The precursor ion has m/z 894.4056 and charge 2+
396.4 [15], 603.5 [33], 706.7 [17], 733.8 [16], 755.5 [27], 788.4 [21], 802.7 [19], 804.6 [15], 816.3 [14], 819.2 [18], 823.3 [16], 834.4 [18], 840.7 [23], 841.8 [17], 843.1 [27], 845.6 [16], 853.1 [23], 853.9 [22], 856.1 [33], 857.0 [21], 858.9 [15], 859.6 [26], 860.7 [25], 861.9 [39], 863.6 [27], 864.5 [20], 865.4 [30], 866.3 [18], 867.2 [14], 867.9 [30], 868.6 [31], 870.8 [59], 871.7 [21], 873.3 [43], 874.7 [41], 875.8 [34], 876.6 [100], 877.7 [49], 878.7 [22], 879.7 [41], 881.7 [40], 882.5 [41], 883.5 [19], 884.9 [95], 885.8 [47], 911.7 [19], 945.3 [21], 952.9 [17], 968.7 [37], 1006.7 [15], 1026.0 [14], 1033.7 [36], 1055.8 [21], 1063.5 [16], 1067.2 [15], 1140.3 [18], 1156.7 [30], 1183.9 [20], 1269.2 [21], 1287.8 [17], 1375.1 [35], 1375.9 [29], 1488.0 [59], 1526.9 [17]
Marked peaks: 755.5 y7, 911.7 y9 +GV, 968.7 y10 +G, 1055.8 y11 +S, 1156.7 y12 +T, 1287.8 y13 +M, 1488.0 y15 +LS, 1033.7 b10, 706.7 b14^2+, 1526.9 b15 +D, 396.4 b3-H2O, 859.6 b8-H2O, 884.9 precursor-H2O^2+
Proposed sequence: HYLSMTSGGVGAYSDSR - 99%
Chemical formula: C75H114N22O27S
Calculated monoisotopic mass: 1786.7944 Da
Error: +1.2 ppm
Protein match: Aminotransferase class I/classII large domain-containing protein (SELMODRAFT_145611, D8RBH6)
Position in protein: 91-107
Organism: Selaginella moellendorffii
Precursor neutral mass: 1786.797 Da

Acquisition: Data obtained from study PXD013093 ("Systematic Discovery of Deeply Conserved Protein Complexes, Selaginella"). The specimen is from Selaginella moellendorffii. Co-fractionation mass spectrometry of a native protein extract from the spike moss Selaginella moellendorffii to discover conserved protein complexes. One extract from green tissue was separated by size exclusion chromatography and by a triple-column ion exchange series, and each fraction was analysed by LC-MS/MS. Experimental condition: run type: fraction series; material: green tissue; extract: native protein extract, size exclusion chromatography; fraction: SEC fraction 23. Digest: trypsin. Spectrometer: Orbitrap Fusion Lumos. Expect fragment mass errors of up to 0.5 m/z.